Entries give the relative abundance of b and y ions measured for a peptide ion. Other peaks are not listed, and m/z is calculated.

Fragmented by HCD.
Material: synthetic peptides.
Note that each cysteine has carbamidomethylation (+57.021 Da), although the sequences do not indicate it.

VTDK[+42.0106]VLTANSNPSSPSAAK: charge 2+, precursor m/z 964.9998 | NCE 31
201.1234 11 b2
218.1499 6 y2
289.1870 3 y3
376.2191 4 y4
473.2718 85 y5
486.2558 90 b4
560.3038 24 y6
585.3243 43 b5
647.3359 4 y7
698.4083 12 b6
744.3887 98 y8
858.4316 21 y9
870.4931 4 b8
945.4636 24 y10
1059.5065 60 y11
1130.5437 68 y12
1231.5913 87 y13
1344.6754 100 y14
1443.7438 22 y15

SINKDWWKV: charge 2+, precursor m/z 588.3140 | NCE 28
118.0863 5 y1
201.1234 49 b2
246.1812 57 y2
432.2605 13 y3
443.2613 7 b4
488.2560 48 y7^2+
529.7745 12 b8^2+
544.7980 13 y8^2+
558.2882 35 b5
618.3398 18 y4
733.3668 26 y5
744.3675 40 b6
861.4617 23 y6
930.4468 72 b7
975.5047 100 y7
1058.5417 6 b8

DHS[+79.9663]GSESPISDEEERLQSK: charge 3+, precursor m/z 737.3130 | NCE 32
147.1128 26 y1
234.1448 25 y2
253.0931 100 b2
380.7192 10 y6^2+
420.0915 10 b3
509.7618 35 y8^2+
567.2753 11 y9^2+
610.7913 23 y10^2+
631.3886 14 y5
693.1876 13 b6
715.8597 52 y12^2+
759.3757 36 y13^2+
780.2196 24 b7
823.8970 14 y14^2+
889.4738 18 y7
895.9238 34 y16^2+
979.4230 33 y17^2+
1018.5164 16 y8
1133.5433 21 y9
1220.5753 53 y10
1430.7122 10 y12

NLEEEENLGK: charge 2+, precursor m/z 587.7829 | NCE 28
147.1128 8 y1
204.1343 11 y2
228.1343 30 b2
317.2183 3 y3
357.1768 12 b3
431.2613 6 y4
486.2195 2 b4
530.7615 2 y9^2+
560.3038 7 y5
689.3464 17 y6
744.3046 2 b6
818.3890 48 y7
947.4316 100 y8
1060.5157 2 y9

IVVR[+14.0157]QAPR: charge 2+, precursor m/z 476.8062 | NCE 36
175.1190 39 y1
213.1598 100 b2
272.1717 18 y2
312.2282 7 b3
321.1957 6 y5^2+
343.2088 20 y3
370.7299 15 y6^2+
420.2641 11 y7^2+
471.2674 47 y4
482.3449 10 b4
641.3842 3 y5
681.4406 47 b6
778.4934 8 b7

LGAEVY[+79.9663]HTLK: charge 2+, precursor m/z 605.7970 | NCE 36
147.1128 39 y1
171.1128 100 b2
242.1499 34 b3
260.1969 13 y2
361.2445 20 y3
371.1925 14 b4
420.7044 21 y6^2+
485.2257 16 y7^2+
498.3035 34 y4
520.7443 25 y8^2+
549.2550 34 y9^2+
741.3331 84 y5
840.4016 71 y6
850.3495 6 b7
969.4442 18 y7
1040.4812 18 y8
1064.4812 1 b9
1097.5027 46 y9

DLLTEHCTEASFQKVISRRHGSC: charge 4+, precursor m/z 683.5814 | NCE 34
179.0485 100 y1
229.1183 39 b2
266.0805 7 y2
342.2024 4 b3
460.1609 4 y4
486.7433 3 y8^2+
536.2775 6 y9^2+
600.3250 12 y10^2+
664.3542 14 y11^2+
720.6777 29 y18^3+
737.8884 9 y12^2+
763.6919 6 y19^3+
781.4044 20 y13^2+
797.3745 18 y20^3+
816.9230 19 y14^2+
835.0692 24 y21^3+
881.4443 13 y15^2+
931.9681 24 y16^2+
1011.9835 30 y17^2+
1080.5129 7 y18^2+

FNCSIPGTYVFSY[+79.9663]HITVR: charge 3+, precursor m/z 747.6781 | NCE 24
175.1190 2 y1
262.1186 9 b2
422.1493 6 b3
509.1813 2 b4
551.7577 2 y8^2+
622.2654 4 b5
682.8235 2 y10^2+
733.3474 2 y11^2+
761.8582 3 y12^2+
810.3845 100 y13^2+
866.9266 9 y14^2+
910.4426 12 y15^2+
955.4397 2 y7
990.4579 13 y16^2+
1102.5082 4 y8
1201.5765 1 y9

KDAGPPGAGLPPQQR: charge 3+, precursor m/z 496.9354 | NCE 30
175.1190 3 y1
264.6481 6 y4^2+
312.1610 2 b7^2+
313.1745 58 y5^2+
347.6796 3 b8^2+
372.1878 3 b4
376.1903 5 b9^2+
431.2361 2 y3
469.2405 5 b5
528.2889 26 y4
623.3148 11 b7
625.3416 100 y5
694.3519 4 b8
751.3734 49 b9
795.4471 3 y7
864.4574 15 b10

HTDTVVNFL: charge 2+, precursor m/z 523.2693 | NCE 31
132.1019 28 y1
239.1139 10 b2
279.1703 44 y2
354.1408 7 b3
455.1885 28 b4
554.2569 100 b5
653.3253 71 b6
767.3682 94 b7
914.4366 21 b8